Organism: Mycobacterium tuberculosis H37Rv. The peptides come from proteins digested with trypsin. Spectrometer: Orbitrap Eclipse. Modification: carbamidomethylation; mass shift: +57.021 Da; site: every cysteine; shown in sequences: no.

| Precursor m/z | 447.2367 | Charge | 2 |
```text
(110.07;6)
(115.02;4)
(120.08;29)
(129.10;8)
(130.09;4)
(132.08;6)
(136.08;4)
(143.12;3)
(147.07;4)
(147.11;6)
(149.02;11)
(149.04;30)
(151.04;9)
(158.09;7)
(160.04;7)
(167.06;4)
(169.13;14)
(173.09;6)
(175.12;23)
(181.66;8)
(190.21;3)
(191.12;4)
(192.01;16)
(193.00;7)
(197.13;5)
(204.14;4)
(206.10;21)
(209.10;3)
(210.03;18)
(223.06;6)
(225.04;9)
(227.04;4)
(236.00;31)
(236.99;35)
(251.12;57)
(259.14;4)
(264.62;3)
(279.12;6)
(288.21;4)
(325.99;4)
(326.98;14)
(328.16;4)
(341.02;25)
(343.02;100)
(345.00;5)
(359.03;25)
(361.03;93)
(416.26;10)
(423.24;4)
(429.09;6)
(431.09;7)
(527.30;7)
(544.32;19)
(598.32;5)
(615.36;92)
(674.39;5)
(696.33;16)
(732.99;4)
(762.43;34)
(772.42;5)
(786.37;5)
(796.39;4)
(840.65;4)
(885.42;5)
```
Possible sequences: {"MFAQQLR": "99%"}
Chemical formula: C39H64N12O10S
Share of listed intensity explained: 32%
Cleavages seen: 6 of 6
Source protein: Low molecular weight protein-tyrosine phosphatase A (ptpA, P9WIA1)
Species: Mycobacterium tuberculosis
Order not fixed by the main ion series: none
Annotated peaks: 120.08 immonium F, 158.09 y1-17, 175.12 y1, 251.12 a2, 279.12 b2, 288.21 y2, 328.16 int(AQQ), 416.26 y3, 527.30 y4-17, 544.32 y4, 598.32 y5-17, 615.36 y5, 762.43 y6